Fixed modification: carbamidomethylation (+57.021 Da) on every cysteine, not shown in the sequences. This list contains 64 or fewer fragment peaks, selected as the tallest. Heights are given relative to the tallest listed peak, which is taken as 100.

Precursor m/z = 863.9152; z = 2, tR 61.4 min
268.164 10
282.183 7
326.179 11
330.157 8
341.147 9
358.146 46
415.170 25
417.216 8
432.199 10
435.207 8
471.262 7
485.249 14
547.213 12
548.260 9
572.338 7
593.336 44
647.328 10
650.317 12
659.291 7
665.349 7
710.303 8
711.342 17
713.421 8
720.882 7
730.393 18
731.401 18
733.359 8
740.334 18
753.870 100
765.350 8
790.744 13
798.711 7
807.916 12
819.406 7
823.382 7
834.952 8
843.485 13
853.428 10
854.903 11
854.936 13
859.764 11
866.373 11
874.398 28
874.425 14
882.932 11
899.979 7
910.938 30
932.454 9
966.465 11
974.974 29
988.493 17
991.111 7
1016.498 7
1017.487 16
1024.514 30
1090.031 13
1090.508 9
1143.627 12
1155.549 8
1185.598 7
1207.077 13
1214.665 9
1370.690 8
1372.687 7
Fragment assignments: 485.249 (y3 +FYR), 711.342 (y5 +PE), 874.398 (y6 +Y), 753.870 (y12++), 358.146 (b3 +GYH), 415.170 (b4 +G), 740.334 (b7 +PLD), 853.428 (b8 +L), 548.260 (b10-H2O++), 330.157 (a3), 854.903 (parent-H2O++), 268.164 (internal GPL)
Proposed sequence: GYHGPLDLYPEFYR
Confidence in the match: 0.99
Modified residues: none
Precursor mass error: +0.4 ppm
Intensity explained: 33%
Backbone bonds with an ion: 7 of 13
Observed mass: 1725.816 Da
Residues the ladder does not order: G1-Y2, P5-D7, P10-E11, F12-R14

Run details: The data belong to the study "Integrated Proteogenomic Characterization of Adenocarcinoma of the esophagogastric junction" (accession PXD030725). Organism: Homo sapiens. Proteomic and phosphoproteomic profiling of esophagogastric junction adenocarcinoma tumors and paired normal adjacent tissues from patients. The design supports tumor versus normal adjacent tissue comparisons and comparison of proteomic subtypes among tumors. The sample: material: esophagogastric junction tissue. Protease for the digest: trypsin. The instrument in this experiment was autoflex.